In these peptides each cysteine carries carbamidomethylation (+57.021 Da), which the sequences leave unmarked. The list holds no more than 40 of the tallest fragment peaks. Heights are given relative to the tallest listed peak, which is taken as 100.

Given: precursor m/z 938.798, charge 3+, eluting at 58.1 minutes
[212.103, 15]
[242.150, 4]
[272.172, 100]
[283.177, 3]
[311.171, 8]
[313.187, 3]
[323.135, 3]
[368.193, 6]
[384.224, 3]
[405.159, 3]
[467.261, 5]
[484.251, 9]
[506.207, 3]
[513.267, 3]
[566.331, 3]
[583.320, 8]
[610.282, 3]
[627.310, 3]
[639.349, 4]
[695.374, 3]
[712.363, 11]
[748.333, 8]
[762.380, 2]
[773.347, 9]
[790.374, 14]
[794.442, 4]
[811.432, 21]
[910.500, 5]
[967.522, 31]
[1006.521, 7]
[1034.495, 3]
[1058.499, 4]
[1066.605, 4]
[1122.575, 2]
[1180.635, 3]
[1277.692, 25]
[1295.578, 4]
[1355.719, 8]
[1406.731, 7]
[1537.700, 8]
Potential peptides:
1) AGIAAENYPFCTIEPNVGVVEVPDPR, 0.99
Mods: only the fixed ones; Monoisotopic mass: 2813.3694 Da; Explained intensity: 90%; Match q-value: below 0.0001; From protein: Ribosome-binding ATPase YchF (ychF, Q0K6G9); Residues: 25-50; Organism: Cupriavidus necator; Neutral mass: 2813.372 Da; Residues whose order the peaks leave open: A1-I3, P9-F10, C11-T12, N16-V17, P23-D24, P25-R26
Fragment annotation:
ion	m/z
y2	272.172
y4	484.251
y5	583.320
y6	712.363
y7	811.432
y8	910.500
y9	967.522
y11	1180.635
y12	1277.692
y12^2+	639.349
y13	1406.731
b3	242.150
b4	313.187
b5	384.224
b6	513.267
b7	627.310
b8	790.374
b10	1034.495
b12	1295.578
b14	1537.700
b7-NH3	610.282
b8-NH3	773.347
a8	762.380
internal PN	212.103
internal PNV	311.171
internal PNVG	368.193
internal PFC	405.159
internal PNVGV	467.261
internal PFCT	506.207
internal PNVGVV	566.331
internal PFCTIE	748.333

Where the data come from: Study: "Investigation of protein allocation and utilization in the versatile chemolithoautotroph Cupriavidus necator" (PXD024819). The sample comes from Cupriavidus necator H16. Conditions of this sample: strain: H16 (DSM 428); genome: GCA_000009285.2; material: whole cells; setting: chemostat steady state; medium: minimal medium, ammonium limitation (fructose carbon source); dilution rate: 0.25 per hour. Cleaved with trypsin. Mass spectrometer: Q Exactive HF. Fragmentation method: HCD.